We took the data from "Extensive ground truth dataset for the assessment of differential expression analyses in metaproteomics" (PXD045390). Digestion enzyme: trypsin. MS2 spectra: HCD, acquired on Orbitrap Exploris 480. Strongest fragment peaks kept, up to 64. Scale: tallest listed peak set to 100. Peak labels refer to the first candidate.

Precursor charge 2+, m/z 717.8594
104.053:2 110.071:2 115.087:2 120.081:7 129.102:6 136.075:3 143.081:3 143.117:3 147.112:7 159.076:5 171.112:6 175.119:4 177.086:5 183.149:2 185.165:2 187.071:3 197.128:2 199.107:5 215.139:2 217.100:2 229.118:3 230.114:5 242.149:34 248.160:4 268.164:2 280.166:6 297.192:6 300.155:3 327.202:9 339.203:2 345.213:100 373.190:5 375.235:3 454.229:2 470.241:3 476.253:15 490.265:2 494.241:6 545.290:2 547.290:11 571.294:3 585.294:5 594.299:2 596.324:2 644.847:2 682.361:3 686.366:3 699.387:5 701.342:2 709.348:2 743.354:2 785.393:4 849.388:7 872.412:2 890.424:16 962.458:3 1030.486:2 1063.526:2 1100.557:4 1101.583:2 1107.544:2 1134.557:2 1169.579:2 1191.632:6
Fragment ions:
177.086  y2 +AS
545.290  y6
229.118  b2 +ID
743.354  b7
890.424  b8 +F
494.241  b9^2+ +P
1100.557  b10 +I
594.299  b11^2+ +S
159.076  y2-H2O
230.114  y3-H2O
872.412  b8-H2O
1169.579  b11-H2O
585.294  b11-H2O^2+
709.348  parent-NH3^2+
120.081  immonium F
Sequence: IDGAKEEFPISAAS
Assignment confidence: confident, 99%
Modified residues: none
Molecular formula: C63H99N15O23
Monoisotopic mass: 1433.7038 Da
Mass error: +0.3 ppm
Matched intensity: 18%
Backbone bonds with an ion: 7 of 13
Neutral mass: 1433.704 Da
Stretches of unproven order: I1-D2, G3-E7, A13-S14